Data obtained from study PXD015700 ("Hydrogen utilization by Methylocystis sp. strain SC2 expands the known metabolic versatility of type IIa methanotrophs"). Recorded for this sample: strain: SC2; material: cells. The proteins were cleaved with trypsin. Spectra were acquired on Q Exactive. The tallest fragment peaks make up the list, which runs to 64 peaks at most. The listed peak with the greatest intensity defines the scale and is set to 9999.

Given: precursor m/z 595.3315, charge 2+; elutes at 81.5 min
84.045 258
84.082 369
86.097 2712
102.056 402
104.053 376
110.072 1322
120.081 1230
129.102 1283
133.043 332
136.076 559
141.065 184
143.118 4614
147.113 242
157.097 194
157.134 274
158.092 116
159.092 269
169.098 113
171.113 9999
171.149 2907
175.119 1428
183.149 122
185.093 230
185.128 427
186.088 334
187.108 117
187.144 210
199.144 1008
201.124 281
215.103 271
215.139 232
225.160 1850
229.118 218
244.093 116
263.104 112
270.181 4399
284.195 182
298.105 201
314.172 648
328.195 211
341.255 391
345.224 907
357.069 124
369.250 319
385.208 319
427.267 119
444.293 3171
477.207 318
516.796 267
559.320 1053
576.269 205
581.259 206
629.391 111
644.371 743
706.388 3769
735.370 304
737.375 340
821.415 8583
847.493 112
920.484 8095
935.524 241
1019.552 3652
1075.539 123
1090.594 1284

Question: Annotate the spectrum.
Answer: {"immonium L/I": 86.097, "immonium F": 120.081, "VG-CO internal": 129.102, "a2": 143.118, "VG internal": 157.097, "y1-NH3": 158.092, "b2": 171.113, "VV-CO internal": 171.149, "y1": 175.119, "VD-CO internal": 187.108, "VV internal": 199.144, "VD internal": 215.103, "DF internal": 263.104, "b3": 270.181, "VVD internal": 314.172, "y3-NH3": 328.195, "a4": 341.255, "y3": 345.224, "b4": 369.250, "AVVD internal": 385.208, "y4-NH3": 427.267, "y4": 444.293, "y5": 559.320, "y6": 706.388, "y7": 821.415, "y8": 920.484, "y9": 1019.552, "y10": 1090.594}

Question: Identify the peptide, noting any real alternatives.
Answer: VAVVDFDVGLR (prob. 99%)

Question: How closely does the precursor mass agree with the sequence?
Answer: The calculated m/z is 595.3324, so the error is -1.5 ppm.

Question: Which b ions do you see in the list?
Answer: b2, b3 and b4.

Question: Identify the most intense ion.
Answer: The peak at m/z 171.113 is the ion b2, which here means the first 2 residues (VA), charge 1+.

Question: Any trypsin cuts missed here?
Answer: No missed sites.